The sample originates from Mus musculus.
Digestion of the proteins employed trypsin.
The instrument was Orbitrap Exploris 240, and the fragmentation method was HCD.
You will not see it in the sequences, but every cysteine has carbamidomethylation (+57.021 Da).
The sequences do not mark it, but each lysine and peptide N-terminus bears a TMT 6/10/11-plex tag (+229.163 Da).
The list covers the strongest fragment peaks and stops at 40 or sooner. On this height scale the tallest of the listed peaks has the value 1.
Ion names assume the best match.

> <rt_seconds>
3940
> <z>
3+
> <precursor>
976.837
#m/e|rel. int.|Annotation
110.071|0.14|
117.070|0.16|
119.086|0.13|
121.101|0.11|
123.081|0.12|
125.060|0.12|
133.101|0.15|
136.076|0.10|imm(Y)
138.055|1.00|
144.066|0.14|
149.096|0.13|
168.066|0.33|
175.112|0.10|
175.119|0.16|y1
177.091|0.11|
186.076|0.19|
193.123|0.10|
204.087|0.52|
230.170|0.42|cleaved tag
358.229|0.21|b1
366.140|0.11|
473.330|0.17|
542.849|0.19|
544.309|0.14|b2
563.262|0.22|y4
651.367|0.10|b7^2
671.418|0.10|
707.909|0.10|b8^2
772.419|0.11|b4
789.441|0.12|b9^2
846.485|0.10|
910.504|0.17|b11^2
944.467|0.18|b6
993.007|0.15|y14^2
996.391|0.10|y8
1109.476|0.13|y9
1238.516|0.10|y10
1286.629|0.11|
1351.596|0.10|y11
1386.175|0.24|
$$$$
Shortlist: {"QWVEGDKLYLELTCGDQ(deam)VCR": "95%"}
Mods: deamidation on Q17; Theoretical neutral mass: 2927.4563 Da; Bond coverage: 12 of 19; Protein: Retinol-binding protein 2 (Rbp2, Q08652)